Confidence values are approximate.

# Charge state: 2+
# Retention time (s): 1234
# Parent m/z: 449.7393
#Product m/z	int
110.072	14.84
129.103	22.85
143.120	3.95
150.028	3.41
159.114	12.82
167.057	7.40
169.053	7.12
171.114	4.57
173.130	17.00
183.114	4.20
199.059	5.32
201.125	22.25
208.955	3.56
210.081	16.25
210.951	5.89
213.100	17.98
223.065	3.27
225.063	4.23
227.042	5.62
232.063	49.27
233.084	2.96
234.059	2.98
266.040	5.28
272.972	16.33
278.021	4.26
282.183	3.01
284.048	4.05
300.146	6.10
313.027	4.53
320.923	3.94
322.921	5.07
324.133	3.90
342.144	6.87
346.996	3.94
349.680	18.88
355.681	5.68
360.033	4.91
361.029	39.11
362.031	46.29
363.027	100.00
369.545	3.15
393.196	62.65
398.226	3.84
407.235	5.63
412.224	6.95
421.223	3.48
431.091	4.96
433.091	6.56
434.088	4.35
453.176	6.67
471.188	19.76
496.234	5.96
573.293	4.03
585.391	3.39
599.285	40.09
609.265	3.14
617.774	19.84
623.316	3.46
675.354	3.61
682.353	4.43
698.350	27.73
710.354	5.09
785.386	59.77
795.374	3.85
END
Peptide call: ISVKEEHG 99%
Modifications: none
Elemental formula: C38H63N11O14
Error: +9.4 ppm
Bonds covered: 7 of 7
Protein match: Basic helix-loop-helix ARNT-like protein 2 (BMAL2, Q8WYA1)
Residues: 291-298
Order not shown by the fragments: none
Peak assignments: 110.072 [Imm-H], 173.130 [a2], 183.114 [b2-H2O], 201.125 [b2], 213.100 [y2], 282.183 [b3-H2O], 300.146 [y5++], 324.133 [y3-H2O], 342.144 [y3], 349.680 [y6++], 393.196 [y7++], 412.224 [b7++], 453.176 [y4-H2O], 471.188 [y4], 599.285 [y5], 698.350 [y6], 785.386 [y7]

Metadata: Sampled organism(s): Homo sapiens. Fragment ions were generated by HCD.